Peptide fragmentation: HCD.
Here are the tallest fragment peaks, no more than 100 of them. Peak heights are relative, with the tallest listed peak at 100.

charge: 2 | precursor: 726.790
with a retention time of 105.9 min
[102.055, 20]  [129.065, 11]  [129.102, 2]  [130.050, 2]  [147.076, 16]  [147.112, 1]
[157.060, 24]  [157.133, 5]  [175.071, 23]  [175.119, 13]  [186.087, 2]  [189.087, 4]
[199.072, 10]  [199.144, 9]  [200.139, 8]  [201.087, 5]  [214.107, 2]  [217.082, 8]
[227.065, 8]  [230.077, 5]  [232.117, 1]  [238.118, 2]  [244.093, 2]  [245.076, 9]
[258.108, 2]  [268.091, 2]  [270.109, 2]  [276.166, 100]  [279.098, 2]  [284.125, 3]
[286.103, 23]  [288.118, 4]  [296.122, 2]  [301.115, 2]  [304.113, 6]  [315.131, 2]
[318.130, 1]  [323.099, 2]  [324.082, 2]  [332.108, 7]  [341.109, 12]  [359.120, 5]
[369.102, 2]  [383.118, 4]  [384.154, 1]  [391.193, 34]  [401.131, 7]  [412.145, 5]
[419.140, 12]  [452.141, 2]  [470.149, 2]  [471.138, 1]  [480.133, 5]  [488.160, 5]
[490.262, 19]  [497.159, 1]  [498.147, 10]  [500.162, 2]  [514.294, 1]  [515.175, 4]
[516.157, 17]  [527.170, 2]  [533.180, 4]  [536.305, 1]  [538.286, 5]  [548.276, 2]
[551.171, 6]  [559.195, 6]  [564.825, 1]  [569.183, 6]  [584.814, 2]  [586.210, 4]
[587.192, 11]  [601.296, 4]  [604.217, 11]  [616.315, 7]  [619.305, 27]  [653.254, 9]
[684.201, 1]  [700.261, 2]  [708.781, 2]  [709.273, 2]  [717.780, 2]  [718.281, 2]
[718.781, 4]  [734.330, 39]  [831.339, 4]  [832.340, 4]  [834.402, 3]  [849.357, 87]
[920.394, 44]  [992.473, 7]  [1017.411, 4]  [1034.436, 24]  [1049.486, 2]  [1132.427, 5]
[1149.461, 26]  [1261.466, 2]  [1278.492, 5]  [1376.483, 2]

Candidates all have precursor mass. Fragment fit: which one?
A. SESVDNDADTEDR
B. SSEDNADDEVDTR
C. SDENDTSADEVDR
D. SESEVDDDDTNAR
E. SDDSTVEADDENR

SSEDNADDEVDTR, choice B.

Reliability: 99%
Assignments:
- 175.119: y1
- 276.166: y2
- 391.193: y3
- 490.262: y4
- 619.305: y5
- 734.330: y6
- 849.357: y7
- 920.394: y8
- 1034.436: y9
- 1149.461: y10
- 175.071: b2
- 304.113: b3
- 419.140: b4
- 533.180: b5
- 604.217: b6
- 601.296: y5-18
- 831.339: y7-18
- 1017.411: y9-17
- 1132.427: y10-17
- 157.060: b2-18
- 286.103: b3-18
- 401.131: b4-18
- 515.175: b5-18
- 516.157: b5-17
- 586.210: b6-18
- 587.192: b6-17
- 147.076: a2
- 717.780: p-18^2+
- 718.281: p-17^2+
- 186.087: internal NA
- 189.087: internal SE-28
- 199.072: internal SE-18
- 217.082: internal SE
- 227.065: internal ED-18
- 230.077: internal DN
- 245.076: internal ED
- 301.115: internal DNA
- 332.108: internal SED
- 341.109: internal EDN-18
- 359.120: internal EDN
- 102.055: imm(E)
- 832.340: y7-18 M+1